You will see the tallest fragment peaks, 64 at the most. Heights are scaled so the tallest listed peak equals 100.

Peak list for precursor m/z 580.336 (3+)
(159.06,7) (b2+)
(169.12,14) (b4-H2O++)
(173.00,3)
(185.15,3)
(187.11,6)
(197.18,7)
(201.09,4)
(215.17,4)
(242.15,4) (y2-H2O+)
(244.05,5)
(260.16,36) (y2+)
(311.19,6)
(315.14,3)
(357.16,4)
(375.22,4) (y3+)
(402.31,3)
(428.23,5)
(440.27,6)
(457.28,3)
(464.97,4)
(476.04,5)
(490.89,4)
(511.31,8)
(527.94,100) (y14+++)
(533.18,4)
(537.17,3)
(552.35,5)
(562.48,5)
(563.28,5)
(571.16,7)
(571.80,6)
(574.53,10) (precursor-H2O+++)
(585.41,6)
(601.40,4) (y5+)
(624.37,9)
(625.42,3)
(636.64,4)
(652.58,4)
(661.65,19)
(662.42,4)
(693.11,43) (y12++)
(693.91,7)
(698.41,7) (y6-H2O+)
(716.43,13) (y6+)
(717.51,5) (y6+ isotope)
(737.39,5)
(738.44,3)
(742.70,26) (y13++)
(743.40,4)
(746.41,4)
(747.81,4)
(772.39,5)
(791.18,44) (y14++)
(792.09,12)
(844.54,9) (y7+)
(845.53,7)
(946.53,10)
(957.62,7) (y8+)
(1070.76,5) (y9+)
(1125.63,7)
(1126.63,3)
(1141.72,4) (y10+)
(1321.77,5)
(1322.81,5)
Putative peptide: GTPVNEALIKDILDIK
Conf.: high
Lower-ranked matches: none found
Calculated mass: 1737.9877 Da; Bonds covered: 11 of 15; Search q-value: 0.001; Precursor neutral mass: 1737.986 Da; Order taken from the database: G1-T2, N5-E6, I15-K16

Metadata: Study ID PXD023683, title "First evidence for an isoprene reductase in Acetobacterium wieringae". Sample conditions: organism: enrichment culture (Acetobacterium wieringae and Comamonas sp.); material: cells; medium: H2/bicarbonate minimal medium; treatment: isoprene; time: 10 days. Proteins were cut into peptides with trypsin. Instrument: Orbitrap Fusion Lumos; fragmentation: HCD. MS2 resolution: low (0.5 m/z tolerance).